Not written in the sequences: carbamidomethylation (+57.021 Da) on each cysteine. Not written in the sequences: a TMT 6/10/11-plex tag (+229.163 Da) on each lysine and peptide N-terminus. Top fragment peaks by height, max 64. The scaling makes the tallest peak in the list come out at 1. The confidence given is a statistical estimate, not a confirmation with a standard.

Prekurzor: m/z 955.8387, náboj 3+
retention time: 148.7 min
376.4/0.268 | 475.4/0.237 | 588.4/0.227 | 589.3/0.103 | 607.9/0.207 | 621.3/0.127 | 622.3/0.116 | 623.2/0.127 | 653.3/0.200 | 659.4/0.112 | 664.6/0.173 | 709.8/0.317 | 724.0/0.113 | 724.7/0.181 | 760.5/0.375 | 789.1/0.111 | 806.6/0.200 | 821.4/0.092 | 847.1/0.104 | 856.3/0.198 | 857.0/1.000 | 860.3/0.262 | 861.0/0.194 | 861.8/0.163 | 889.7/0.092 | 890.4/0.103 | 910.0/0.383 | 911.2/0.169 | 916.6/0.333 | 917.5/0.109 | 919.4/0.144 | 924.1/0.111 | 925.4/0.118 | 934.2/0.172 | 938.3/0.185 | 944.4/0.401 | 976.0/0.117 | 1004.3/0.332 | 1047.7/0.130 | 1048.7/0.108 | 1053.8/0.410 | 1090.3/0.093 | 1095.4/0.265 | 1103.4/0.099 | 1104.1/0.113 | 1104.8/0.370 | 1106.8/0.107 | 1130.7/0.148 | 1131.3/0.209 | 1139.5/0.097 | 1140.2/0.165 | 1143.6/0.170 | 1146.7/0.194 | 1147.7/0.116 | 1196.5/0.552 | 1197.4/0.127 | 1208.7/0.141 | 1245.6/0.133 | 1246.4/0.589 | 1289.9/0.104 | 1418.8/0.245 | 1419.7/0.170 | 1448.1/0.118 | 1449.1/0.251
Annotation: {"y1": 376.4, "y2": 475.4, "y3": 588.4, "y3 M+1": 589.3, "b4": 653.3, "y4": 659.4, "b10²⁺": 709.8, "y12²⁺": 724.7, "y5": 760.5, "b13²⁺": 860.3, "b14²⁺": 910.0, "y7": 916.6, "y7 M+1": 917.5, "b16²⁺": 1004.3, "y8": 1047.7, "y8 M+1": 1048.7, "b17²⁺": 1053.8, "b18²⁺": 1104.1, "b19-H2O²⁺": 1130.7, "b19²⁺": 1139.5, "y9": 1146.7, "y9 M+1": 1147.7, "b20²⁺": 1196.5, "b21²⁺": 1245.6, "b10": 1418.8, "b10 M+1": 1419.7}
Assignment: HNATQCGFCLPGFVMGVTALVK [near certain]
Modifications: only the fixed ones
Monoisotopic mass: 2864.4905 Da
Protein: Xanthine dehydrogenase (PAPYR_7178, A0ABQ8UI25)
Protein's organism: Paratrimastix pyriformis
Neutral mass: 2864.494 Da

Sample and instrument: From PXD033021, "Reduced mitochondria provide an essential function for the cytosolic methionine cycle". The sample is from Paratrimastix pyriformis. Recorded for this sample: material: cells; tmt channels: differential centrifugation subcellular fractions (LOPIT). Proteins were proteolysed with trypsin. Precursors were fragmented using CID; instrument: Orbitrap Fusion. Fragment masses are of low resolution, good to about 0.5 m/z.